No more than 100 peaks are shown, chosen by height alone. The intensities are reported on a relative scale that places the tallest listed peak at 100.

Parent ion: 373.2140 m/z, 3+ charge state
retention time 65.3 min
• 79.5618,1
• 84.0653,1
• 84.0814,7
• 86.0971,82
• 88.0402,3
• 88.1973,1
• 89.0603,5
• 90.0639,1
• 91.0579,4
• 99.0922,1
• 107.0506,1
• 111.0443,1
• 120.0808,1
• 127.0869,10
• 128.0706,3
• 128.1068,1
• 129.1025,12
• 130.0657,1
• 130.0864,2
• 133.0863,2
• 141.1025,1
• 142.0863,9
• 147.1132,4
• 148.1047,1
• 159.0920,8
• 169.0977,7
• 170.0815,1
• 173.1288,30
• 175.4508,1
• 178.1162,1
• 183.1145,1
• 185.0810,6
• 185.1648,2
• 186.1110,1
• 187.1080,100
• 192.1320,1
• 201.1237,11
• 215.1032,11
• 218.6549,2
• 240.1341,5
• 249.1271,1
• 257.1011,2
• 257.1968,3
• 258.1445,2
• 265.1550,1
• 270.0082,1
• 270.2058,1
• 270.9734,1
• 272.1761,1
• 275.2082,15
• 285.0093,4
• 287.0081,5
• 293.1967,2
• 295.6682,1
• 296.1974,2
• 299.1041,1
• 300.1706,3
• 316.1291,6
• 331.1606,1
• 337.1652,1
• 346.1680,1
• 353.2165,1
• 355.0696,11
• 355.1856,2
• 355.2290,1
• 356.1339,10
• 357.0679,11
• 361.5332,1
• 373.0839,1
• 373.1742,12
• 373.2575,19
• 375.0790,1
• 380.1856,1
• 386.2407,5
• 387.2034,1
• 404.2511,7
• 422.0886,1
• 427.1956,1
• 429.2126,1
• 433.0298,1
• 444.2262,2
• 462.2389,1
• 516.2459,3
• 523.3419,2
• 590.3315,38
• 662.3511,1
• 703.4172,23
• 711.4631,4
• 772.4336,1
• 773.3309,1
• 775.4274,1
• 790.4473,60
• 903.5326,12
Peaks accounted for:
- y(1) +K, 147.1132
- y(2) +K, 275.2082
- y(3) +E, 404.2511
- y(4) +W, 590.3315
- y(4)++, 295.6682
- y(5) +I, 703.4172
- y(6) +S, 790.4473
- y(7) +I, 903.5326
- b(2) +DV, 215.1032
- y(1)-H2O, 129.1025
- y(1)-NH3, 130.0864
- y(2)-H2O, 257.1968
- y(3)-H2O, 386.2407
- y(6)-H2O, 772.4336
- a(1), 88.0402
- a(2), 187.1080
- internal-IS-CO, 173.1288
- internal-IS-H2O, 183.1145
- internal-IS, 201.1237
- internal-EK-H2O, 240.1341
- internal-EK, 258.1445
- internal-IW-CO, 272.1761
- internal-IW, 300.1706
- internal-WE, 316.1291
- internal-SIW, 387.2034
- internal-IWE, 429.2126
- internal-WEK, 444.2262
- internal-SIWE, 516.2459
- Imm-K-NH3, 84.0814
- Imm-L/I, 86.0971
- Imm-W, 159.0920
Top hit: DVISIWEKK
Est. probability: 0.99
Modifications: none
Formula: C52H84N12O15
Precursor error: +2.0 ppm
Protein's organism: Homo sapiens
Measured neutral mass: 1116.620 Da

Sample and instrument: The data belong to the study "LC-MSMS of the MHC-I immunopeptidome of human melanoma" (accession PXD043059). The sample is from Homo sapiens. Conditions of this sample: extract: MHC class I immunoprecipitated peptides. Which protease was used? None; the peptides were measured undigested. MS instrument: orbitrap.